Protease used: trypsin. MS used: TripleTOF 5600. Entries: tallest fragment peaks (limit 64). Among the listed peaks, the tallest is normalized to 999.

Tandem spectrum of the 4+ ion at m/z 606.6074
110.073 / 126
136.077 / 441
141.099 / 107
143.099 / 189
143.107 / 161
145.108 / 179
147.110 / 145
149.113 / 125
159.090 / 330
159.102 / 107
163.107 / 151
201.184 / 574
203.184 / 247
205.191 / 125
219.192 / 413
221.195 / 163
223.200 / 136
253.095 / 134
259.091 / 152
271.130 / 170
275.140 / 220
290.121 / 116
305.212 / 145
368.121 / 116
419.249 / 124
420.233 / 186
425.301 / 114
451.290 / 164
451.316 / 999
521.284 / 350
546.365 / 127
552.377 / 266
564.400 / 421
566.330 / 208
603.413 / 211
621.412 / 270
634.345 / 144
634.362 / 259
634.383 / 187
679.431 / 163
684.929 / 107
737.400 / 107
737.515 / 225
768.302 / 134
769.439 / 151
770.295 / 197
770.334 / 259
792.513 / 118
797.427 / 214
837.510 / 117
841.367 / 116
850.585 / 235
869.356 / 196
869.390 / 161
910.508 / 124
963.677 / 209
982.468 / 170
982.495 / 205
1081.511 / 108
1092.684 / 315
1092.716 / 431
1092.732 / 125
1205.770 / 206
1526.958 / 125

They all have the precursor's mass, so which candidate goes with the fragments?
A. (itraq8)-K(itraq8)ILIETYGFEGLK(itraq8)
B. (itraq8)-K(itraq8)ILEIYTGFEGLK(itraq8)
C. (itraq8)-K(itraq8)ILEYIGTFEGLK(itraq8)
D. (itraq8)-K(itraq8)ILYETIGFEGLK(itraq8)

(B)
b and y ions matched: 10 for A, 12 for B, 10 for C and 8 for D.

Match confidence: 99%
Annotation:
451.32 → y1
136.08 → imm. Y
1092.72 → b4
564.40 → y2
621.41 → y3
850.59 → b2
737.52 → b1
603.41 → b5++
963.68 → b3
1205.77 → b5
305.21 → cleaved tag
1526.96 → b8
837.51 → b9++
684.93 → b6++